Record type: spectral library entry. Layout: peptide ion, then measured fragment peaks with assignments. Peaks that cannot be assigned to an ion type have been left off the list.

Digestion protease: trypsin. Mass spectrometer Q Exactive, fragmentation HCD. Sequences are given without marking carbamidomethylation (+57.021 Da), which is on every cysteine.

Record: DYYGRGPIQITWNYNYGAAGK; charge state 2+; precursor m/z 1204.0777
186.125 12 y2-H2O
204.135 53 y2
275.172 91 y3
346.208 29 y4
403.230 100 y5
566.296 78 y6
582.294 16 b10++
655.287 39 b5
680.338 43 y7
843.407 28 y8
864.423 21 b14++
922.442 43 b8
957.449 31 y9
1050.495 35 b9
1135.594 53 a10
1143.529 32 y10
1146.573 24 y20++
1147.071 44 y20++ isotope
1163.588 63 b10
1195.570 45 precursor-NH3++
1244.572 58 y11
1264.625 44 b11
1450.715 42 b12
1451.722 43 b12 isotope
1564.767 47 b13
1699.823 25 a14
1727.799 30 b14
Certainty: very high, 99%

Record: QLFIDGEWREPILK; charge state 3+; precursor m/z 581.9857
120.081 100 imm F
129.103 24 y1-H2O
130.087 20 y1-NH3
147.113 32 y1
159.092 3 imm W
214.156 26 a2
224.140 19 b2-H2O
225.124 5 b2-NH3
233.166 27 int LF-CO
242.151 10 b2
242.187 6 y2-H2O
260.198 27 y2
261.160 9 int LF
371.209 8 b3-H2O
372.193 8 b3-NH3
470.334 8 y4
471.283 14 y7++
564.317 32 y9++
575.984 25 precursor-H2O+++
599.319 11 b5-H2O
600.303 14 b5-NH3
621.830 60 y10++
628.808 10 b10-H2O++
677.336 13 b11-H2O++
678.373 30 y11++
733.879 12 b12-H2O++
751.906 32 y12++
790.417 5 b13-H2O++
941.564 6 y7
1127.632 6 y9
1242.661 9 y10
Certainty: very high, 99%

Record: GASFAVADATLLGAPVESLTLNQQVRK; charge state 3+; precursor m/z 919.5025
197.129 8 int PV
198.087 7 b3-H2O
207.114 7 int SF-CO
215.140 5 int TL
216.098 11 b3
219.114 6 int FA
226.119 5 int GAP
228.135 26 int LN
235.109 8 int SF
268.166 6 int APV
288.137 9 int ASF-H2O
303.214 8 y2
306.145 12 int ASF
326.172 13 int PVE
345.157 21 b4-H2O
371.171 7 int NQQ
402.283 5 y3
406.211 11 a5
413.206 5 int PVES
416.193 17 b5-H2O
434.204 17 b5
515.263 15 b6-H2O
530.345 6 y4
533.273 8 b6
658.399 10 y5
747.925 5 y13-NH3++
756.434 47 y13++
772.452 20 y6
791.951 11 y14++
792.458 13 y14++ isotope
820.465 47 y15++
877.006 29 y16++
885.538 13 y7
933.548 12 y17++
984.075 11 y18++
984.580 16 y18++ isotope
986.582 29 y8
1019.602 7 y19++
1077.118 8 y20++
1099.676 11 y9
1112.626 18 y21++
1113.124 27 y21++ isotope
1162.150 9 y22++
1186.701 19 y10
1315.740 19 y11
1494.848 8 y13-NH3
1511.861 100 y13
1582.904 10 y14
1639.918 42 y15
1752.993 10 y16
Certainty: very high, 99%

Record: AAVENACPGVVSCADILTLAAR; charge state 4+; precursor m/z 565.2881
175.120 15 y1
187.108 4 int VS
187.145 11 int LT-CO
197.130 9 int LT-H2O
215.140 11 int LT
232.076 5 int AC
242.151 9 b3
246.156 5 y2
248.071 13 int SC
254.152 14 int PGV
300.167 8 y3-NH3
317.194 37 y3
329.130 15 int ACP
346.120 5 int NAC
347.103 16 int CAD
353.218 13 int PGVV
430.279 38 y4
434.136 18 int SCAD
485.235 12 b5
531.327 100 y5
539.249 8 b6-NH3
556.273 14 b6
626.401 7 y6-H2O
644.412 63 y6
699.272 10 b7-NH3
716.305 16 b7
757.499 14 y7
870.373 15 b9
872.528 18 y8
925.549 5 y9-H2O
943.556 15 y9
969.443 10 b10
1068.509 4 b11
1103.599 4 y10
1190.611 11 y11
1289.691 5 y12
Certainty: very high, 99%

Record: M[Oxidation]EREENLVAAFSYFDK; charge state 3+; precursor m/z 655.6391
136.076 29 imm Y
147.113 22 y1
242.150 6 int VAA
262.141 13 y2
373.136 9 int EEN
377.181 11 int AAFS
403.161 28 b6++
409.210 26 y3
451.192 13 b7-NH3++
459.706 20 b7++
572.271 17 y4
659.305 34 y5
741.323 13 b6-CH4SO
805.314 93 b6
854.406 19 b7-CH4SO
877.410 38 y7
890.402 23 a7
918.403 76 b7
948.451 100 y8
1017.474 8 b8
1047.521 16 y9
1095.543 7 b10-CH4SO
Certainty: very high, 99%